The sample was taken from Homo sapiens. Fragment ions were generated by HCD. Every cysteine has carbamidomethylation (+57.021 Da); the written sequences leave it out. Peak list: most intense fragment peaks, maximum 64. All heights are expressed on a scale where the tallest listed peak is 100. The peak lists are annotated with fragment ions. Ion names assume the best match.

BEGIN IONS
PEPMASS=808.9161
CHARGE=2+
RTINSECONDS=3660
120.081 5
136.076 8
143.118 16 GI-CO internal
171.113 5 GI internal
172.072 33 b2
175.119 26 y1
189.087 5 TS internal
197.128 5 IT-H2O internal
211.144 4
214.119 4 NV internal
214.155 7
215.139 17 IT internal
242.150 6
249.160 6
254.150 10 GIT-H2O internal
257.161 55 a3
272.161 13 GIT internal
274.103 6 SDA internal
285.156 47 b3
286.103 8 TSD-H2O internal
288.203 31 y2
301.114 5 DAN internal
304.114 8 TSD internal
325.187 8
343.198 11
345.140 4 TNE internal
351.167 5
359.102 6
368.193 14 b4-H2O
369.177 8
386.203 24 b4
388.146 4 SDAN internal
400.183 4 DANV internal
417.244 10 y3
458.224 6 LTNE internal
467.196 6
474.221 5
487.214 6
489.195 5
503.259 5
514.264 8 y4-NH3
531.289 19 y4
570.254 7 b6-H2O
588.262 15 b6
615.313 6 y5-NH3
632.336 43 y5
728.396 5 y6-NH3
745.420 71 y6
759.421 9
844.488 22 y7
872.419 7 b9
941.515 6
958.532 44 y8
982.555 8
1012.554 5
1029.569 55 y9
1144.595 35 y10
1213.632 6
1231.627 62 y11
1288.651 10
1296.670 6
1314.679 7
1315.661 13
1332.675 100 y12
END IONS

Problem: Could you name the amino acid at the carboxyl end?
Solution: Arginine, R.

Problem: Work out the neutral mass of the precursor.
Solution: (m/z − 1.00728) × 2 = 1615.818 Da.

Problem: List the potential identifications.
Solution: [Carbamyl]-AGITSDANVLTNELR [almost certain]

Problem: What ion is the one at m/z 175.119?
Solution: For m/z 175.119, the assignment is y1: the last residue (R), charge 1+.

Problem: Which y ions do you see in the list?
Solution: y1, y2, y3, y4, y5, y6, y7, y8, y9, y10, y11 and y12.

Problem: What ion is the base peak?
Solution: The m/z 1332.675 peak is y12, meaning the last 12 residues (TSDANVLTNELR), charge 1+.